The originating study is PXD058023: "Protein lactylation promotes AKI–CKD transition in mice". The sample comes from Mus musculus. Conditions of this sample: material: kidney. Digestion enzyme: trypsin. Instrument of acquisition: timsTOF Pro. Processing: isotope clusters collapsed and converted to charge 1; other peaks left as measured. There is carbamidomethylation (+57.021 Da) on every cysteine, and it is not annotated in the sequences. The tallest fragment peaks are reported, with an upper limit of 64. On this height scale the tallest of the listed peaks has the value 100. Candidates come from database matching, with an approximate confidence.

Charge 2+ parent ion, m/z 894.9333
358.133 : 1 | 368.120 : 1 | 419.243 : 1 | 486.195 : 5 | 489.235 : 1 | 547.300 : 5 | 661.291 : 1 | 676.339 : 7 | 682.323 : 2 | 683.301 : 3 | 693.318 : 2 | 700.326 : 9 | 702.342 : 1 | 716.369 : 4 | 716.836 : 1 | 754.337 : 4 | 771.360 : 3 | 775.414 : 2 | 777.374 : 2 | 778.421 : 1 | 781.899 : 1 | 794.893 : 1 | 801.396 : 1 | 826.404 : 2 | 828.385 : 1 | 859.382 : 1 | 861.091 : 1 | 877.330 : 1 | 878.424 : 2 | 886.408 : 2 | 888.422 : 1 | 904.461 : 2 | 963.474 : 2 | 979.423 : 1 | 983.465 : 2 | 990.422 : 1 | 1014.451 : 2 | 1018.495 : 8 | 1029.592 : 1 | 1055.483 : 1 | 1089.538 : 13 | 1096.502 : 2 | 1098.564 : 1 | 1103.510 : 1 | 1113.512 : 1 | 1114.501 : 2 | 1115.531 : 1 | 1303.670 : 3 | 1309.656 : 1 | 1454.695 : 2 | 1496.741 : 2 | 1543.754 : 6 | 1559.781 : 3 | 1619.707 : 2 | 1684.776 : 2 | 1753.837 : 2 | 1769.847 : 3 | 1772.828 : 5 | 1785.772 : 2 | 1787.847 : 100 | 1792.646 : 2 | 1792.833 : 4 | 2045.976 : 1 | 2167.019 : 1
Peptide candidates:
* DNQQK[hydroxyisobutyryl]ANEVEQMIR, 90%
Modifications: hydroxyisobutyrylation on K5; Elemental formula: C72H121N23O28S; Precursor error: +2.7 ppm; Matched intensity: 32%; Cleavages seen: 10 of 13; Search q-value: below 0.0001; Protein's organism: Mus musculus; Residues whose order the peaks leave open: D1-N2, M12-R14
Peak labels: 1089.538 y9, 700.326 b5, 1018.495 y8, 676.339 y5, 547.300 y4, 486.195 b4, 716.369 y11++, 754.337 b6-NH3, 771.360 b6, 1303.670 y10, 683.301 b5-NH3, 1559.781 y12, 775.414 y6, 886.408 precursor-NH3++, 682.323 b5-H2O, 1096.502 b9-NH3, 904.461 y7, 1014.451 b8, 358.133 b3, 1113.512 b9, 419.243 y3